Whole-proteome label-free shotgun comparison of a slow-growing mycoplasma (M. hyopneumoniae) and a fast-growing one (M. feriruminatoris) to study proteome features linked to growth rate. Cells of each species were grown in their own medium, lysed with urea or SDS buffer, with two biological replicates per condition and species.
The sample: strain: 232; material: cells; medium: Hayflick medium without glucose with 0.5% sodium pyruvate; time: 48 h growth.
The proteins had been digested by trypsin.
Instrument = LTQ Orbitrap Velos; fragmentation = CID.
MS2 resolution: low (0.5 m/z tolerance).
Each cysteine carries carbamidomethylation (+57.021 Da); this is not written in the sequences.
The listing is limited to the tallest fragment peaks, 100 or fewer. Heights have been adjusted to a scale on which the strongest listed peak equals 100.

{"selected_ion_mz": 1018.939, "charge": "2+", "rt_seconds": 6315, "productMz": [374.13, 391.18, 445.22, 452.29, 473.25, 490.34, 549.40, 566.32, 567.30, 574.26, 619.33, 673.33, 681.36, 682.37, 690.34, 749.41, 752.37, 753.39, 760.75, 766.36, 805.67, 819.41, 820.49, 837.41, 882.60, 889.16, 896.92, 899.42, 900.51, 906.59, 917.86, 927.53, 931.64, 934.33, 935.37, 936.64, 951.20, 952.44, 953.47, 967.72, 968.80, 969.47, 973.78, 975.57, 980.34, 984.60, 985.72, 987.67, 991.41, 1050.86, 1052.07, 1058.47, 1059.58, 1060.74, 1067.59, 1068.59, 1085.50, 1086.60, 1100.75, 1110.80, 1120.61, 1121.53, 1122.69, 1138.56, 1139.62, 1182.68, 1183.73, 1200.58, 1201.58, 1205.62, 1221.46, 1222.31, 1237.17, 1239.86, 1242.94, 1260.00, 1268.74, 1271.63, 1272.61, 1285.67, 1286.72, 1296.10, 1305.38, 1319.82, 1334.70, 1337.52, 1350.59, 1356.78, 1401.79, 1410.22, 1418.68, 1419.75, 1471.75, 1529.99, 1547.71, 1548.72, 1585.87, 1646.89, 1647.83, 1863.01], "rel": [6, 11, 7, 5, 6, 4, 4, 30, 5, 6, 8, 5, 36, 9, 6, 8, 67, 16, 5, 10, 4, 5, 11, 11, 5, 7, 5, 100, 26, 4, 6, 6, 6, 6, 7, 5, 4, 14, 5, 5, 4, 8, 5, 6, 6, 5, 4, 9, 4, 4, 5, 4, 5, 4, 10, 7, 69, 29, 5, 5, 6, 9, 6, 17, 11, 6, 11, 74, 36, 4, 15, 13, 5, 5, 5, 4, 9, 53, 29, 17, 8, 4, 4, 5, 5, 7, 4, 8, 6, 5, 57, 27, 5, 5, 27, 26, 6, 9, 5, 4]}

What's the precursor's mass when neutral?
Neutral mass = 2 × (m/z − 1.00728) = 2035.863 Da.

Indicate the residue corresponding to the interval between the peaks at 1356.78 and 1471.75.
With a residue mass of 115.03, aspartate (D) matches the gap of 114.97.

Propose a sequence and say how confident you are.
FNEVEFADWFADNYNR
Chance of being right: 0.99

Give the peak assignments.
* 374.13 = b3-NH3
* 391.18 = b3
* 452.29 = y3
* 473.25 = b4-NH3
* 490.34 = b4
* 566.32 = y4
* 567.30 = y4 M+1
* 619.33 = b5
* 681.36 = y5
* 682.37 = y5 M+1
* 749.41 = b6-NH3
* 752.37 = y6
* 753.39 = y6 M+1
* 766.36 = b6
* 819.41 = b7-H2O
* 820.49 = b7-NH3
* 837.41 = b7
* 899.42 = y7
* 900.51 = y7 M+1
* 935.37 = b8-NH3
* 952.44 = b8
* 953.47 = b8 M+1
* 1067.59 = y8-H2O
* 1085.50 = y8
* 1086.60 = y8 M+1
* 1120.61 = b9-H2O
* 1121.53 = b9-NH3
* 1122.69 = b9-NH3 M+1
* 1138.56 = b9
* 1139.62 = b9 M+1
* 1200.58 = y9
* 1201.58 = y9 M+1
* 1271.63 = y10
* 1272.61 = y10 M+1
* 1285.67 = b10
* 1286.72 = b10 M+1
* 1356.78 = b11
* 1418.68 = y11
* 1419.75 = y11 M+1
* 1471.75 = b12
* 1547.71 = y12
* 1548.72 = y12 M+1
* 1646.89 = y13
* 1647.83 = y13 M+1